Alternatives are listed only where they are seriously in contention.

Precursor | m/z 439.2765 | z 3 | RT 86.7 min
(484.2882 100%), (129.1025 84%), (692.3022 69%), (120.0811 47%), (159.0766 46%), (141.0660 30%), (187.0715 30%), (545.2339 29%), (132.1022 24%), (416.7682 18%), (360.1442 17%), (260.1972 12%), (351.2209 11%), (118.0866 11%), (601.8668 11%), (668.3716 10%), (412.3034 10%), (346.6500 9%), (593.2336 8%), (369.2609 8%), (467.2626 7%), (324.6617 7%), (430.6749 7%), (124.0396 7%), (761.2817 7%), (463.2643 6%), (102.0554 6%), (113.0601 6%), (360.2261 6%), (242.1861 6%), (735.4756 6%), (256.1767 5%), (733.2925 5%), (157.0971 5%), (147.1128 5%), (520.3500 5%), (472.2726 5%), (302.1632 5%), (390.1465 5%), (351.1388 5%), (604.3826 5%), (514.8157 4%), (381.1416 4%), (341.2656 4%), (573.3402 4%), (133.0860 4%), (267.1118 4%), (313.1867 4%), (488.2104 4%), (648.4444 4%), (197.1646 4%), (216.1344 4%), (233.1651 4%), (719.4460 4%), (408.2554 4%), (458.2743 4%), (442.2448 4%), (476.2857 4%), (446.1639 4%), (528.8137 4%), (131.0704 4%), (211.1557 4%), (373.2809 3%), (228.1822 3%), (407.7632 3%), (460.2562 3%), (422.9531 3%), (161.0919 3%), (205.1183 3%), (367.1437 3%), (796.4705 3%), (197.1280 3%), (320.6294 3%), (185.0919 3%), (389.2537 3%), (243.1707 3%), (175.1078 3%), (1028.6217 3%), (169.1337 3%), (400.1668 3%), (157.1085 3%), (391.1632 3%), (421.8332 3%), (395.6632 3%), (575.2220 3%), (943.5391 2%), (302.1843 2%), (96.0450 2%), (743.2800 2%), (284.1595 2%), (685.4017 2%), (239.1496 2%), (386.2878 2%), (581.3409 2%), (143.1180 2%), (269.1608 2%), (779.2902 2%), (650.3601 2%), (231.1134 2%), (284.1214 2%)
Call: RVLDPSKFLKI
Estimated confidence: 99%
Calculated mass: 1314.8024 Da
Precursor mass error: +4.0 ppm
Matched intensity: 36%
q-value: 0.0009
Protein's organism: Homo sapiens
Order not fixed by the main ion series: R1-V2
Peak assignments:
120.0811 → b2-NH3++
132.1022 → y1
228.1822 → a2
239.1496 → b2-NH3
242.1861 → y2-H2O
243.1707 → y2-NH3
256.1767 → b2
260.1972 → y2
313.1867 → int. PSK
341.2656 → a3
369.2609 → b3
373.2809 → y3
389.2537 → int. KFL
407.7632 → y7-H2O++
408.2554 → y7-NH3++
416.7682 → y7++
460.2562 → int. PSKF
463.2643 → b8-H2O++
467.2626 → b4-NH3
472.2726 → b8++
476.2857 → int. SKFL
484.2882 → b4
520.3500 → y4
528.8137 → b9++
573.3402 → int. PSKFL
581.3409 → b5
648.4444 → y5
650.3601 → b6-H2O
668.3716 → b6
735.4756 → y6
796.4705 → b7
943.5391 → b8

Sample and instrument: The sample derives from Homo sapiens. Conditions of this sample: strain: HAP1; material: cultured cells; extract: HLA class I immunopeptides (W6/32 immunoprecipitation). These peptides were analyzed without prior protease digestion. Instrument: Q Exactive HF, HCD.